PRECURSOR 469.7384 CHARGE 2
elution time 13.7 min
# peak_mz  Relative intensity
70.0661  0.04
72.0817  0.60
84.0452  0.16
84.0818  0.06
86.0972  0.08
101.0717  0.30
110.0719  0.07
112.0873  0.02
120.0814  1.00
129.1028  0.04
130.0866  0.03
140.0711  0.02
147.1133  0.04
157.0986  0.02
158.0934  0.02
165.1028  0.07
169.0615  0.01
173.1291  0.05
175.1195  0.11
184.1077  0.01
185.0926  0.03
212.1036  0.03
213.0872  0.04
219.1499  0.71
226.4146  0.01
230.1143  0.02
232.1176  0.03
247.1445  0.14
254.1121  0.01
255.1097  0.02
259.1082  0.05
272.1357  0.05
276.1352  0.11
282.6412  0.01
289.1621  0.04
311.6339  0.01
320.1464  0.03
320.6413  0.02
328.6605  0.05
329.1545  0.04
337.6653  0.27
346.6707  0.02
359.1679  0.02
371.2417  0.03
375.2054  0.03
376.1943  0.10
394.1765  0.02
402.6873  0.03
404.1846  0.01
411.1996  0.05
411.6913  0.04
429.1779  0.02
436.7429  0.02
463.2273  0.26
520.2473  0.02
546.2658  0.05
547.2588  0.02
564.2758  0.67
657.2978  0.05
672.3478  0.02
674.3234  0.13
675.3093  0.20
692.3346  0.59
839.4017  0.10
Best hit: VFQTSSNR (confidence 0.99)
Mods: none | Molecular formula: C39H63N13O14 | Monoisotopic mass: 937.4617 Da | Cleavages seen: 7 of 7 | Protein: Replication factor C subunit 5 (FUG_LOCUS431687, A0A2H3FDZ2) | Taxon: Gibberella zeae | Measured neutral mass: 937.462 Da | Order not fixed by the main ion series: none
Fragment ions:
- 72.0817: Imm-V
- 84.0452: Imm-Q-NH3
- 101.0717: Imm-Q
- 112.0873: Imm-R-NH3
- 120.0814: Imm-F
- 158.0934: y1-NH3
- 175.1195: y1
- 212.1036: int. QT-H2O
- 219.1499: a2
- 230.1143: int. QT
- 232.1176: y4^2+
- 247.1445: b2
- 272.1357: y2-NH3
- 276.1352: int. FQ
- 282.6412: y5^2+
- 289.1621: y2
- 337.6653: y6-H2O^2+
- 346.6707: y6^2+
- 359.1679: y3-NH3
- 375.2054: b3
- 376.1943: y3
- 411.1996: y7-H2O^2+
- 411.6913: y7-NH3^2+
- 463.2273: y4
- 564.2758: y5
- 674.3234: y6-H2O
- 675.3093: y6-NH3
- 692.3346: y6
- 839.4017: y7

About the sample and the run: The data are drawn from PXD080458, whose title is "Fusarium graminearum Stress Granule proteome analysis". Sample source (organism): Fusarium graminearum. Sample conditions: extract: stress granule-enriched fraction. Proteins were cut into peptides with trypsin. Instrument | Q Exactive.